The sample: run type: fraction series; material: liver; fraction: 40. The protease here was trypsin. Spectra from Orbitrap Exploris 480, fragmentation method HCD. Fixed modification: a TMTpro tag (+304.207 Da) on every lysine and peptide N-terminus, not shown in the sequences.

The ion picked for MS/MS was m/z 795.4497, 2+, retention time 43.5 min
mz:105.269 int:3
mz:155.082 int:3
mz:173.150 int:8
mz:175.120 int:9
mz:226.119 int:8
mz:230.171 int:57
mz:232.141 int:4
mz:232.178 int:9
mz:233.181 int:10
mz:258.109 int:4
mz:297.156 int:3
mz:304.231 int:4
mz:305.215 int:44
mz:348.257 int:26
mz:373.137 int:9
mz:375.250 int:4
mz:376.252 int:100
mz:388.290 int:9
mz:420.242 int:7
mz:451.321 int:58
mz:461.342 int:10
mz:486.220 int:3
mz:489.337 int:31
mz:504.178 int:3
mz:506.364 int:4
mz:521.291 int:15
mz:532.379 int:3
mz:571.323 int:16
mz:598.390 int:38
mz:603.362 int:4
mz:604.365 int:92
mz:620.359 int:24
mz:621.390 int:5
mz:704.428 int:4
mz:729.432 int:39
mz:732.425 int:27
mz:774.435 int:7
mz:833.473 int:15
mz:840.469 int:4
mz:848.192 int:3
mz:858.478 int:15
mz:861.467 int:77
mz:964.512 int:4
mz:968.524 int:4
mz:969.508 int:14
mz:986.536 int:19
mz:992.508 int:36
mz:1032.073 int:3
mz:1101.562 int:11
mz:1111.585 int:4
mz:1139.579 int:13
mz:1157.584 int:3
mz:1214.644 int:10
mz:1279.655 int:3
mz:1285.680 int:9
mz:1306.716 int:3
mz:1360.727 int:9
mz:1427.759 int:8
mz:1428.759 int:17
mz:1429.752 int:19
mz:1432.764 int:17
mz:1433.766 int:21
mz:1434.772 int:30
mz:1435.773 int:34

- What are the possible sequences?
    AIDQEMFK | 99%

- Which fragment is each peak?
  258.109: internal-QE
305.215: cleaved tag
348.257: a1
373.137: internal-DQE
376.252: b1
451.321: y1
461.342: a2
486.220: internal-IDQE
489.337: b2
504.178: internal-DQEM
598.390: y2
604.365: b3
704.428: a4
729.432: y3
732.425: b4
833.473: a5
840.469: y4-H2O
858.478: y4
861.467: b5
964.512: a6
968.524: y5-H2O
969.508: y5-NH3
986.536: y5
992.508: b6
1101.562: y6
1111.585: a7
1139.579: b7
1214.644: y7